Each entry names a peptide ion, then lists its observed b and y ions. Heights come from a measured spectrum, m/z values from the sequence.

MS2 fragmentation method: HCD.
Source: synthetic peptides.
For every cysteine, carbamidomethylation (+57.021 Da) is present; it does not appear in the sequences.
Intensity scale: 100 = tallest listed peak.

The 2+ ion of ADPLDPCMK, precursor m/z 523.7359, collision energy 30
x=430.704 y=100 (y7^2)
x=535.237 y=51 (y4)
x=650.264 y=29 (y5)
x=860.400 y=19 (y7)
x=763.348 y=19 (y6)
x=187.071 y=7 (b2)
x=147.113 y=5 (y1)
x=438.184 y=2 (y3)
x=284.124 y=2 (b3)
x=278.153 y=2 (y2)
x=488.217 y=2 (y8^2)
x=975.427 y=1 (y8)
x=512.235 y=1 (b5)

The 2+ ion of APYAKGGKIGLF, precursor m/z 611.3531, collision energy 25
x=166.086 y=100 (y1)
x=691.414 y=28 (y7)
x=575.835 y=27 (y11^2)
x=528.814 y=25 (b11^2)
x=332.160 y=22 (b3)
x=527.308 y=21 (y10^2)
x=819.509 y=14 (y8)
x=403.198 y=14 (b4)
x=1053.609 y=13 (y10)
x=890.546 y=10 (y9)
x=169.097 y=10 (b2)
x=531.293 y=10 (b5)

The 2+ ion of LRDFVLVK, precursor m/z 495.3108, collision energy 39
x=631.356 y=100 (b5)
x=744.440 y=81 (b6)
x=147.113 y=50 (y1)
x=532.288 y=36 (b4)
x=246.181 y=19 (y2)
x=385.219 y=14 (b3)
x=843.509 y=8 (b7)
x=270.192 y=6 (b2)
x=359.265 y=3 (y3)
x=720.429 y=1 (y6)
x=316.182 y=1 (b5^2)
x=266.648 y=1 (b4^2)
x=605.402 y=1 (y5)
x=458.334 y=1 (y4)
x=372.724 y=1 (b6^2)

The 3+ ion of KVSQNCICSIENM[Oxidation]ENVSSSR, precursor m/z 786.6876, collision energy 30
x=436.215 y=100 (y4)
x=778.369 y=58 (y7)
x=649.326 y=50 (y6)
x=1039.447 y=42 (y9)
x=830.419 y=41 (b7)
x=1168.490 y=39 (y10)
x=1077.482 y=33 (b9)
x=535.283 y=30 (y5)
x=717.329 y=29 (b12^2)
x=717.335 y=29 (b6)
x=349.183 y=26 (y3)
x=1190.566 y=23 (b10)
x=925.404 y=18 (y8)
x=990.450 y=18 (b8)
x=1319.608 y=18 (b11)
x=359.171 y=14 (b6^2)
x=520.227 y=11 (y9^2)
x=1022.430 y=10 (y17^2)
x=790.847 y=10 (b13^2)
x=415.713 y=10 (b7^2)
x=463.206 y=9 (y8^2)
x=175.119 y=9 (y1)
x=262.151 y=8 (y2)
x=539.244 y=8 (b9^2)
x=557.304 y=7 (b5)
x=660.308 y=7 (b11^2)
x=1368.606 y=6 (y12)
x=315.203 y=6 (b3)
x=228.171 y=5 (b2)
x=443.261 y=4 (b4)
x=495.728 y=4 (b8^2)

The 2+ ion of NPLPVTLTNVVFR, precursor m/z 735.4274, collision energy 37
x=1145.668 y=100 (y10)
x=325.187 y=24 (b3)
x=949.547 y=22 (y8)
x=212.103 y=19 (b2)
x=735.415 y=11 (y6)
x=1048.615 y=8 (y9)
x=848.499 y=8 (y7)
x=175.119 y=7 (y1)
x=1258.752 y=4 (y11)
x=1049.599 y=4 (b10)
x=634.367 y=3 (y5)
x=322.187 y=3 (y2)
x=421.256 y=3 (y3)
x=520.324 y=2 (y4)
x=573.338 y=1 (y10^2)

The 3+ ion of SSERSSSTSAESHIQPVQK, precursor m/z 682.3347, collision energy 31
x=787.856 y=100 (b15^2)
x=885.916 y=41 (b17^2)
x=667.284 y=36 (b13^2)
x=147.113 y=34 (y1)
x=1196.503 y=28 (b12)
x=712.435 y=28 (y6)
x=723.826 y=28 (b14^2)
x=471.293 y=26 (y4)
x=1109.471 y=21 (b11)
x=980.428 y=20 (b10)
x=425.251 y=17 (y7^2)
x=468.767 y=17 (y8^2)
x=275.171 y=15 (y2)

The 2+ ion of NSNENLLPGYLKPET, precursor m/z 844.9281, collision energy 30
x=904.477 y=100 (y8)
x=346.161 y=35 (y3)
x=474.256 y=26 (y4)
x=672.295 y=24 (b6)
x=1017.562 y=18 (y9)
x=202.082 y=14 (b2)
x=445.168 y=14 (b4)
x=785.379 y=13 (b7)
x=785.399 y=13 (b14^2)
x=559.211 y=8 (b5)
x=587.340 y=6 (y5)
x=1244.688 y=6 (y11)
x=316.125 y=5 (b3)
x=807.425 y=4 (y7)
x=1130.646 y=4 (y10)
x=1373.731 y=3 (y12)
x=1102.516 y=2 (b10)
x=249.108 y=1 (y2)
x=1487.774 y=1 (y13)
x=452.742 y=1 (y8^2)
x=120.066 y=1 (y1)
x=1215.600 y=1 (b11)